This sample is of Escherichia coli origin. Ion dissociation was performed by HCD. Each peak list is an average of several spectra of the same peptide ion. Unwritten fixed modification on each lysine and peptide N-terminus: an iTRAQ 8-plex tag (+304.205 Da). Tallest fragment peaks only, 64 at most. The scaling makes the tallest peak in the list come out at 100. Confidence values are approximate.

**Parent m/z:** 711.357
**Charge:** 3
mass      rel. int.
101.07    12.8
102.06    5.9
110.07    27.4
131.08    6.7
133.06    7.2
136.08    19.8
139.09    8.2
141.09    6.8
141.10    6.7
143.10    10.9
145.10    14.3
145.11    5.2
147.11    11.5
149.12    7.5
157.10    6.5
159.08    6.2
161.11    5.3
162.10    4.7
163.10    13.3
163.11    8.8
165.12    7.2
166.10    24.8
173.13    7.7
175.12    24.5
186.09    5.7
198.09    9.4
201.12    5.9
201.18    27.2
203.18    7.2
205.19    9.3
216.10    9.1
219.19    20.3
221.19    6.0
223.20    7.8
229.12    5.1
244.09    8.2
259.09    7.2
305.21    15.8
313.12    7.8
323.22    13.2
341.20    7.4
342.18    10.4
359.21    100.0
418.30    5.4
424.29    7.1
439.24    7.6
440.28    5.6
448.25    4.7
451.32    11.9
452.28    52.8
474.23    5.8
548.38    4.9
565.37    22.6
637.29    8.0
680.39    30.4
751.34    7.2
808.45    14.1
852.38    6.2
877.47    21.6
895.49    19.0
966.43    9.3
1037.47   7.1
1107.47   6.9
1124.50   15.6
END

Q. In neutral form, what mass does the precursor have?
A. In daltons, 2131.049, from (m/z − 1.00728) × 3.

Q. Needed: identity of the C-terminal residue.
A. Arginine, R.

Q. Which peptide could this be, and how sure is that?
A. FIDQSISANTNYDPSR (99%)

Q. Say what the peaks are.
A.
ion	m/z
immonium Q	101.07
int SA-CO	131.08
immonium Y	136.08
int SA	159.08
int SI-CO	173.13
y1	175.12
int AN	186.09
int QS-H2O	198.09
int SI	201.12
int QS	216.10
int ID	229.12
int DQ	244.09
whole tag	305.21
y3-H2O	341.20
y3-NH3	342.18
y3	359.21
a1	424.29
b1	452.28
y4	474.23
b2	565.37
y5	637.29
b3	680.39
y6	751.34
b4	808.45
y7	852.38
b5-H2O	877.47
b5	895.49
y8	966.43
y9	1037.47
y10-NH3	1107.47
y10	1124.50

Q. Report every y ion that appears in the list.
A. y1, y3, y4, y5, y6, y7, y8, y9 and y10.